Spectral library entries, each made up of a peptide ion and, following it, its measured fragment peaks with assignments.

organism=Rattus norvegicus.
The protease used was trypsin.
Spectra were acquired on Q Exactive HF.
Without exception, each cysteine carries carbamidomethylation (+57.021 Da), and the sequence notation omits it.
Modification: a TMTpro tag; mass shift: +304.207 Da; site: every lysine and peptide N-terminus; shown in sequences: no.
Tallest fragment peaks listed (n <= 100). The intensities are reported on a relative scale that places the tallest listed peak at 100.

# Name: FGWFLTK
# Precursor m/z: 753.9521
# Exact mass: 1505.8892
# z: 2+
110.071 = 19
120.081 = 51 "F immonium"
136.076 = 31
157.134 = 3
159.092 = 41 "W immonium"
175.119 = 4
179.170 = 3
183.149 = 3
185.092 = 3
193.097 = 3
197.129 = 3
211.144 = 3
212.103 = 3
213.087 = 4
228.134 = 4
230.077 = 3
230.170 = 22
231.098 = 3
232.177 = 8
233.180 = 11
244.093 = 6
272.176 = 3
274.120 = 4
302.114 = 3
305.215 = 24 "intact tag"
312.156 = 3
315.680 = 3
323.225 = 21
343.161 = 3
346.125 = 3
348.257 = 7
362.237 = 10
371.216 = 6
388.288 = 8
418.299 = 5
419.258 = 4
424.288 = 11 "a1"
440.283 = 4
447.325 = 7
451.320 = 65 "y1"
452.283 = 24 "b1"
475.320 = 20
489.336 = 5
508.342 = 8
509.305 = 17 "b2"
547.316 = 9
550.389 = 18
552.368 = 29 "y2"
588.405 = 12
597.435 = 3
604.366 = 5
618.415 = 4
630.354 = 5
645.427 = 28
648.365 = 18
665.453 = 25 "y3"
667.390 = 20 "a3"
693.377 = 3
695.385 = 27 "b3"
699.473 = 7
761.450 = 4
762.451 = 9
770.510 = 5
780.496 = 4
808.492 = 9
812.521 = 25 "y4"
814.458 = 10 "a4"
842.454 = 38 "b4"
855.465 = 10
863.502 = 7
895.488 = 3
898.497 = 3
909.546 = 3
927.542 = 5 "a5"
955.537 = 26 "b5"
969.512 = 4
977.524 = 10
978.526 = 41
998.602 = 7 "y5"
1038.576 = 3 "b6-18"
1055.622 = 16 "y6"
1056.585 = 12 "b6"
1074.598 = 3
1083.576 = 17
1114.591 = 3
1119.582 = 10
1164.606 = 7
1182.641 = 4
1202.693 = 8
1274.728 = 5
1277.736 = 7
1300.779 = 3
1328.750 = 5
1331.762 = 6
1345.761 = 67
1349.773 = 87
1350.756 = 5
1424.774 = 3
1506.899 = 100 "parent"
2452.115 = 3
Assignment confidence: very high, 99%

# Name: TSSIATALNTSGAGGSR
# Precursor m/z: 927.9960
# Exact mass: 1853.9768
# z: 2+
175.119 = 2 "y1"
230.170 = 2
233.180 = 1
305.214 = 2 "intact tag"
406.262 = 3 "b1"
493.294 = 1 "b2"
580.326 = 4 "b3"
591.284 = 1 "y7"
665.415 = 1 "a4"
692.332 = 1 "y8"
693.410 = 4 "b4"
764.448 = 4 "b5"
789.348 = 1 "y9-17"
806.375 = 2 "y9"
865.495 = 2 "b6"
918.522 = 2 "b7-18"
918.990 = 6 "parent-18(2+)"
919.468 = 3 "y10"
936.532 = 2 "b7"
990.496 = 3 "y11"
1049.616 = 2 "b8"
1091.544 = 5 "y12"
1162.580 = 8 "y13"
1163.661 = 1 "b9"
1264.709 = 1 "b10"
1275.666 = 2 "y14"
1362.698 = 3 "y15"
1449.729 = 6 "y16"
1550.778 = 3
1622.812 = 2
1625.822 = 2
1649.820 = 2
1653.833 = 3
1663.832 = 2 "b16-17"
1676.826 = 4
1679.838 = 6
1693.845 = 35
1697.858 = 37
1724.848 = 3
1810.958 = 3
1854.982 = 100 "parent"
Assignment confidence: very high, 99%

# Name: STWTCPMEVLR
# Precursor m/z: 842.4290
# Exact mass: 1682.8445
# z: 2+
110.071 = 2
138.055 = 2
158.092 = 1 "y1-17"
159.092 = 1 "W immonium"
175.119 = 9 "y1"
229.101 = 1
230.170 = 3
232.177 = 1
233.180 = 2
271.176 = 1 "y2-17"
305.215 = 3 "intact tag"
323.225 = 2
358.143 = 4
364.252 = 1 "a1"
387.272 = 5 "y3"
392.247 = 4 "b1"
451.320 = 2
457.211 = 2
473.751 = 1
493.295 = 3 "b2"
548.374 = 3
651.379 = 1 "a3"
679.373 = 2 "b3"
727.381 = 2 "y6-17"
744.408 = 6 "y6"
762.412 = 1 "b4-18"
780.422 = 4 "b4"
831.433 = 1
849.443 = 2
904.438 = 4 "y7"
912.458 = 2 "a5"
922.441 = 2 "b5-18"
940.452 = 10 "b5"
1005.486 = 6 "y8"
1057.618 = 2
1114.639 = 1
1168.544 = 1 "b7"
1191.566 = 5 "y9"
1282.768 = 1
1292.614 = 7 "y10"
1297.589 = 3 "b8"
1310.761 = 3
1353.804 = 2
1379.647 = 3
1379.783 = 1
1396.657 = 2 "b9"
1451.679 = 4
1454.690 = 4
1461.677 = 1
1478.691 = 5
1482.701 = 4
1492.696 = 1
1504.706 = 1
1505.693 = 8
1508.705 = 11
1508.833 = 1
1522.714 = 76
1526.727 = 78
1551.714 = 7
1555.727 = 3
1639.827 = 2
1665.839 = 4
1683.851 = 100 "parent"
2364.330 = 2
2368.354 = 1
Assignment confidence: very high, 99%